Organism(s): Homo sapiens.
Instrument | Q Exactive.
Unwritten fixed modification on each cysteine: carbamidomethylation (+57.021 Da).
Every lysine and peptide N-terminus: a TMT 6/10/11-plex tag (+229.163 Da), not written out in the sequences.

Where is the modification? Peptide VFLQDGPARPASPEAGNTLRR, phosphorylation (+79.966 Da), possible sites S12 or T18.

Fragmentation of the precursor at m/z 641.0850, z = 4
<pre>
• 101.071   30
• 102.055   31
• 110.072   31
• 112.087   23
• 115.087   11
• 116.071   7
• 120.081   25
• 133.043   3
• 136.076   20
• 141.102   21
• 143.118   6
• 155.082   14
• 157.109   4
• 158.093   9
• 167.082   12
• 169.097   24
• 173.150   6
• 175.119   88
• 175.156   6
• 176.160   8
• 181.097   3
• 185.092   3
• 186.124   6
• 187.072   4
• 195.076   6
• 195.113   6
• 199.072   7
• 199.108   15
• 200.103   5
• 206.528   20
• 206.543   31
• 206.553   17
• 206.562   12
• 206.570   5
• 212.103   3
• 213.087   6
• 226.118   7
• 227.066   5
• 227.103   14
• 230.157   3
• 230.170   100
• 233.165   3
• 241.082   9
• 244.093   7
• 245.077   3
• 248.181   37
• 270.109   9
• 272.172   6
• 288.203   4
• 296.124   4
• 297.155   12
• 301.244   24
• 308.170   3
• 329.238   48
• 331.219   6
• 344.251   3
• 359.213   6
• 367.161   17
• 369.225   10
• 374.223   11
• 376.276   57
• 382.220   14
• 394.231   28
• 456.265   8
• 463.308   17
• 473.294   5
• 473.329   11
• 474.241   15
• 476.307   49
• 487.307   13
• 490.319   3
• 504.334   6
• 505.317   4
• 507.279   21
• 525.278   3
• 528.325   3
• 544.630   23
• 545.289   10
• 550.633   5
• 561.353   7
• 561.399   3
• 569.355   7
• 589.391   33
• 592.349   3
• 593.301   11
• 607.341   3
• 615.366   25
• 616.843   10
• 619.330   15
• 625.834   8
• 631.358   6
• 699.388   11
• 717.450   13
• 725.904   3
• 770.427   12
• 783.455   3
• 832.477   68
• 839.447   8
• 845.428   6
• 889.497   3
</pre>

Checked against y7^2 at 394.231 and y9^2 at 507.279: S12 fits, no fit for T18. Localized to S12: VFLQDGPARPAS[Phospho]PEAGNTLRR.

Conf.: very high, 99%
Marked peaks: 101.071 [imm Q], 102.055 [imm E], 112.087 [imm R-NH3], 120.081 [imm F], 157.109 [y1-H2O], 158.093 [y1-NH3], 175.119 [y1], 226.118 [internal GPA], 230.170 [intact tag], 270.109 [internal DGP], 301.244 [a1], 329.238 [b1], 331.219 [y2], 382.220 [internal GPAR], 394.231 [y7^2], 476.307 [b2], 507.279 [y9^2], 528.325 [y4-NH3], 561.399 [a3], 589.391 [b3], 625.834 [y12-H3PO4^2], 699.388 [y6-NH3], 717.450 [b4], 725.904 [b12-H3PO4^2], 770.427 [y7-NH3], 832.477 [b5], 889.497 [b6]